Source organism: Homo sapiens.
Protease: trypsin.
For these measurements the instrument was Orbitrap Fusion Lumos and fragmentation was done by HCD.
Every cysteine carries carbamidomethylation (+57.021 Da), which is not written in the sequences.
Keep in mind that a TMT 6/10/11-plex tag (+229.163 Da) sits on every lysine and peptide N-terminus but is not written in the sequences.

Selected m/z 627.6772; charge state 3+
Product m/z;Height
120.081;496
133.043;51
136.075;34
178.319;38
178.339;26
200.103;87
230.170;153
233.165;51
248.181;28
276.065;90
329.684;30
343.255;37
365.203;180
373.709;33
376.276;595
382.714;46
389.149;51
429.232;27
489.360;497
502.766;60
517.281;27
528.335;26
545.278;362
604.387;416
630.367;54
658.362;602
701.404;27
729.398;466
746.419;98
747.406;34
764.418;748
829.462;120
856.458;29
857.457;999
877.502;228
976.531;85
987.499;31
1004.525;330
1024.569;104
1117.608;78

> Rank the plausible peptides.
{"EGEIAQFLCDIK": 0.99}

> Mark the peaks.
120.081 = Imm-F; 133.043 = Imm-C(cam); 200.103 = int AQ; 230.170 = whole tag; 276.065 = int CD; 373.709 = y4-H2O²⁺; 376.276 = y1; 382.714 = y4²⁺; 389.149 = int LCD; 489.360 = y2; 517.281 = a3; 545.278 = b3; 604.387 = y3; 630.367 = a4; 658.362 = b4; 701.404 = a5; 729.398 = b5; 764.418 = y4; 829.462 = a6; 857.457 = b6; 877.502 = y5; 976.531 = a7; 987.499 = b7-NH3; 1004.525 = b7; 1024.569 = y6; 1117.608 = b8

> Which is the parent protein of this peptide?
AH receptor-interacting protein (AIP, O00170), residues 82 to 93.

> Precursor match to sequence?
Using the theoretical m/z of 627.6779, one obtains an error of -1.1 ppm.

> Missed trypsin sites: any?
Zero.

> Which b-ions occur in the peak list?
b3, b4, b5, b6, b7 and b8.